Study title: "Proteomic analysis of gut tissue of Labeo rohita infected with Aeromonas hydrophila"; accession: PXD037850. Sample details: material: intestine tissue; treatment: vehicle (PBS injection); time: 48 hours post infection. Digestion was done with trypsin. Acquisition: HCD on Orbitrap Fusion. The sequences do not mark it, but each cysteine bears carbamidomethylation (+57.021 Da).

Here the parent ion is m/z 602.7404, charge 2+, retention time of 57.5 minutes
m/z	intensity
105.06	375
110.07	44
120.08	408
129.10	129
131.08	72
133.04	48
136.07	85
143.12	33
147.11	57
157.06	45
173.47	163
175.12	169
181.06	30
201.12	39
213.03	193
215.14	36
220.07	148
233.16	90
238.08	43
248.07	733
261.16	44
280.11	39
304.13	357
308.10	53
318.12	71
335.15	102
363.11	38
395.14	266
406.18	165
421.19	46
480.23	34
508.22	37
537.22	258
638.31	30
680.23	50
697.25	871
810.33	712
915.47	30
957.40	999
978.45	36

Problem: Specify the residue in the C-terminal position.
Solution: Residue: arginine (R).

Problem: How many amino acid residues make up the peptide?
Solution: Peptide length = 9 residues.

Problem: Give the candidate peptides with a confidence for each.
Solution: SCFLCMACR
Match confidence: confident

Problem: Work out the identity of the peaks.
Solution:
m/z 120.08: imm F
m/z 133.04: imm C(cam)
m/z 175.12: y1
m/z 220.07: a2
m/z 233.16: internal FL-CO
m/z 248.07: b2
m/z 261.16: internal FL
m/z 280.11: internal CF-CO
m/z 308.10: internal CF
m/z 318.12: y2-NH3
m/z 335.15: y2
m/z 363.11: internal CMA
m/z 395.14: b3
m/z 406.18: y3
m/z 421.19: internal CFL
m/z 480.23: a4
m/z 508.22: b4
m/z 537.22: y4
m/z 680.23: y5-NH3
m/z 697.25: y5
m/z 810.33: y6
m/z 957.40: y7

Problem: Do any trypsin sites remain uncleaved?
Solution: It has none.

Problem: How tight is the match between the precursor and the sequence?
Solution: The calculated value is m/z 602.7401, and the resulting error is +0.4 ppm.

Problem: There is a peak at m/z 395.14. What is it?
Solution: m/z 395.14, ion b3, the first 3 residues (SCF), charge 1+.

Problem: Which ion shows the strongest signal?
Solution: The ion observed at m/z 957.40 is y7. It represents the last 7 residues (FLCMACR), charge 1+.